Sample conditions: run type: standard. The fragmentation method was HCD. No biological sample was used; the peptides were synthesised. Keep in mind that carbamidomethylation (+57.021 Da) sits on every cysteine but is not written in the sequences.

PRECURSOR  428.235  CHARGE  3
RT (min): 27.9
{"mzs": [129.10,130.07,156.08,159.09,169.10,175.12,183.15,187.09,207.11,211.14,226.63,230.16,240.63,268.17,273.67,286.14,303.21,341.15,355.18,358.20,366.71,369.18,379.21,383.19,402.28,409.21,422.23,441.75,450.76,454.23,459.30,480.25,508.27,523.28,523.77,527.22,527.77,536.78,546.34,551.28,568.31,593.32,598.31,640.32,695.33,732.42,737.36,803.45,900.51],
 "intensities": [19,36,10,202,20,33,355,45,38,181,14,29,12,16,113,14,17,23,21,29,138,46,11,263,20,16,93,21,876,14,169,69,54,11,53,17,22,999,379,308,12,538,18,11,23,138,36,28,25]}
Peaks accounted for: 175.12 y1 +R, 303.21 y2 +K, 402.28 y3 +V, 459.30 y4 +G, 230.16 y4++, 546.34 y5 +S, 273.67 y5++, 732.42 y6 +W, 366.71 y6++, 803.45 y7 +A, 900.51 y8 +P, 450.76 y8++, 508.27 y9++ +D, 536.78 y10++ +G, 593.32 y11++ +L, 211.14 b2 +PL, 268.17 b3 +G, 383.19 b4 +D, 480.25 b5 +P, 551.28 b6 +A, 737.36 b7 +W, 358.20 y6-NH3++, 441.75 y8-H2O++, 527.77 y10-H2O++, 183.15 a2, 523.28 a6, 422.23 precursor-H2O+++, 169.10 int PA, 286.14 int LGD, 341.15 int GDPA, 355.18 int PAW, 159.09 Imm-W
Peptide candidates:
1) PLGDPAWSGVKR 0.99
Calculated monoisotopic mass: 1281.6830 Da | Matched intensity: 93% | Backbone bonds with an ion: 11 of 11 | Order not shown by the fragments: none